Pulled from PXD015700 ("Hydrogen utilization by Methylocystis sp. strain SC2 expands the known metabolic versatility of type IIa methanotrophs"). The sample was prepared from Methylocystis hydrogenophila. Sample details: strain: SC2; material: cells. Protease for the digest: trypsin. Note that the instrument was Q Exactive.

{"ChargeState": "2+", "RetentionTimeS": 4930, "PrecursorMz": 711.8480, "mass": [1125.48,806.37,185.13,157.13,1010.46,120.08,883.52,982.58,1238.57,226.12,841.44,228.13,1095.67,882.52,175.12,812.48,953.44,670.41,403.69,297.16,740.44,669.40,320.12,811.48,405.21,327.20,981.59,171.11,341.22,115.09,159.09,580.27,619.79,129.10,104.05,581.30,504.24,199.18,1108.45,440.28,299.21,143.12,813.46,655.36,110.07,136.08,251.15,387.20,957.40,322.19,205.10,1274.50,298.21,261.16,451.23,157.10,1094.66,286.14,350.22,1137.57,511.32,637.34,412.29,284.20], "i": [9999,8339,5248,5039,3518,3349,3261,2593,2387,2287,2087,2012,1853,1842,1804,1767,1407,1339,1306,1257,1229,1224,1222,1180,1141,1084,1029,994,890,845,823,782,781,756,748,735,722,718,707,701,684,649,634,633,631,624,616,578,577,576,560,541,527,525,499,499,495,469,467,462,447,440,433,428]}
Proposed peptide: ALIDGFPEEFER
Estimated confidence: 0.99
Calculated monoisotopic mass: 1421.6827 Da
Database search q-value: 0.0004
Peak identities:
y1 +R 175.12
y3 +FE 451.23
y4 +E 580.27
y6 +PE 806.37
y6²⁺ 403.69
y7 +F 953.44
y8 +G 1010.46
y9 +D 1125.48
y10 +I 1238.57
y10²⁺ 619.79
b2 +AL 185.13
b3 +I 298.21
a2 157.13
internal-GF 205.10
internal-IDG 286.14
internal-DGF 320.12
imm(F) 120.08